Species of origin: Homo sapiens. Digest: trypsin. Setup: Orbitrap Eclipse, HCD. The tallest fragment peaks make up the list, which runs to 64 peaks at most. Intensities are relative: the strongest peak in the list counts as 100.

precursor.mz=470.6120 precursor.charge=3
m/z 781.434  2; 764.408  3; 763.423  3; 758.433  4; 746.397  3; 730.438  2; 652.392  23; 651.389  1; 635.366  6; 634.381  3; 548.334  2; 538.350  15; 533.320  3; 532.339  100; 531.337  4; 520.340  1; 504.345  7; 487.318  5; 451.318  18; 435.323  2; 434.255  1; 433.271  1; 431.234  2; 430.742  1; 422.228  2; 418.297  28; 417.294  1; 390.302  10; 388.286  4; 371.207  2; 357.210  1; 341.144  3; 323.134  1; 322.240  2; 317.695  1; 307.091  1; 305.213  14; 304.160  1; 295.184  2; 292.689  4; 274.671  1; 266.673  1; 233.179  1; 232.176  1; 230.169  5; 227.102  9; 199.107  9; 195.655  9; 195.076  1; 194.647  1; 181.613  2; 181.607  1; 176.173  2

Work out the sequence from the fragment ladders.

Since the precursor at m/z 470.6120 has charge 3+, its neutral mass is 1408.814 Da.

y ions: C-terminus first, starting mass water plus a proton (19.018):
y1 451.318: +432.300 = K(+304.21)
y2 538.350: +87.032 = S
y3 652.392: +114.042 = N
y4 781.434: +129.042 = E
From the last y ion to the whole peptide (MH+): 628.39 = an open gap

b-ion ladder, read starting at the N-terminus, from a single proton (1.007):
b1 418.297: +417.290 = L/I with the terminal +304.21
b2 532.339: +114.042 = N
b4 758.433: +226.094 = maybe E + P; order not shown
Gap from the last b ion to MH+ - H2O: 633.38 = an open gap

The complement of y 781.434 lies 97.06 from b 532.339: P

So the match is (+304.21)-INPENSK(+304.21), and its mass works out to 1408.817 Da. Caveat: nothing in these steps tells L from I.

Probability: 99%
Interpreted peaks:
199.107	int(PE-28)
227.102	int(PE)
305.213	tag ion
317.695	y3-18^2
323.134	int(NPE-18)
341.144	int(NPE)
390.302	a1
418.297	b1
430.742	y5-18^2
431.234	y5-17^2
451.318	y1
504.345	a2
520.340	y2-18
532.339	b2
538.350	y2
634.381	y3-18
635.366	y3-17
652.392	y3
730.438	a4
758.433	b4
763.423	y4-18
764.408	y4-17
781.434	y4